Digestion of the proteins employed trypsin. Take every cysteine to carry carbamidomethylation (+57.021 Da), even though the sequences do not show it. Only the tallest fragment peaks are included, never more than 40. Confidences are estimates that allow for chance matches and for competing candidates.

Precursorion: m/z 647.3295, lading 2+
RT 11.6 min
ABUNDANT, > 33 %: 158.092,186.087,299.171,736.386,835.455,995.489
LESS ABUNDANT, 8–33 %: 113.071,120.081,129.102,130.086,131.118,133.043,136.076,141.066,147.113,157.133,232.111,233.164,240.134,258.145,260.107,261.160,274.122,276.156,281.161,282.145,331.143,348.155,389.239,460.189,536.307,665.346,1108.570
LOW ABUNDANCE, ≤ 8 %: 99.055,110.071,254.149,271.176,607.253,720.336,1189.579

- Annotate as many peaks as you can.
  147.11 = y1, 276.16 = y2, 389.24 = y3, 536.31 = y4, 665.35 = y5, 736.39 = y6, 835.46 = y7, 995.49 = y8, 1108.57 = y9, 186.09 = b2, 299.17 = b3, 129.10 = y1-H2O, 130.09 = y1-NH3, 258.15 = y2-H2O, 281.16 = b3-H2O, 282.15 = b3-NH3, 158.09 = a2, 271.18 = a3, 232.11 = internal CV-CO, 233.16 = internal FL-CO, 260.11 = internal CV, 261.16 = internal FL, 274.12 = internal LC, 331.14 = internal CVA, 348.16 = internal AEF, 460.19 = internal CVAE, 120.08 = Imm-F, 133.04 = Imm-C(cam)

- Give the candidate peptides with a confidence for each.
  NALCVAEFLEK (very strong)

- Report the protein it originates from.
  Cystathionine gamma-synthase (metB, Q1M0P5, Helicobacter pylori), residues 255 to 265; number of other genes with the same peptide: 31.

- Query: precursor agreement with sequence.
  Taking 647.3290 as the calculated m/z, the error equals +0.8 ppm.

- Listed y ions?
  y1, y2, y3, y4, y5, y6, y7, y8 and y9.

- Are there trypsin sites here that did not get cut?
  No site was missed.